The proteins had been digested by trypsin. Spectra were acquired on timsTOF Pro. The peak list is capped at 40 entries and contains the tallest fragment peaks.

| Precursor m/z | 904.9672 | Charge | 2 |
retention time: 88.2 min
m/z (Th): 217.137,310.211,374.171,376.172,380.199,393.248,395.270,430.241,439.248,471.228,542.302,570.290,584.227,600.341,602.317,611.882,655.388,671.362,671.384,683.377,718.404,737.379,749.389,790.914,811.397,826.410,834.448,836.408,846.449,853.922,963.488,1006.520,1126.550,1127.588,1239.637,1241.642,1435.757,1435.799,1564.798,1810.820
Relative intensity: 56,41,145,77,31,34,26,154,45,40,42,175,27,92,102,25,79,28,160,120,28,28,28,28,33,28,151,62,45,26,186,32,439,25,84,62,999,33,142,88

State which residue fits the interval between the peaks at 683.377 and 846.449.
The gap comes to 163.072. The residue that fits is tyrosine (Y), residue mass 163.063.

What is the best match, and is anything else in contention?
{"LMEPVIYEYAGIWPK": "99%"}

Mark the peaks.
217.14 [a2] | 310.21 [internal PVI] | 374.17 [b3] | 430.24 [y3] | 471.23 [b4] | 570.29 [b5] | 600.34 [y5] | 602.32 [internal PVIYE] | 671.38 [y6] | 683.38 [b6] | 834.45 [y7] | 846.45 [b7] | 963.49 [y8] | 1126.55 [y9] | 1239.64 [y10] | 1435.76 [y12] | 1564.80 [y13]

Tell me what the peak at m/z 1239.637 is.
The peak at m/z 1239.637 is y10: the last 10 residues (IYEYAGIWPK), charge 1+.

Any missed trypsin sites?
There are none.

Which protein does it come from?
Vitellogenin-like (LOC113039913, A0A6P6J7D4, Carassius auratus), residues 72 to 86; number of other genes with the same peptide: 6.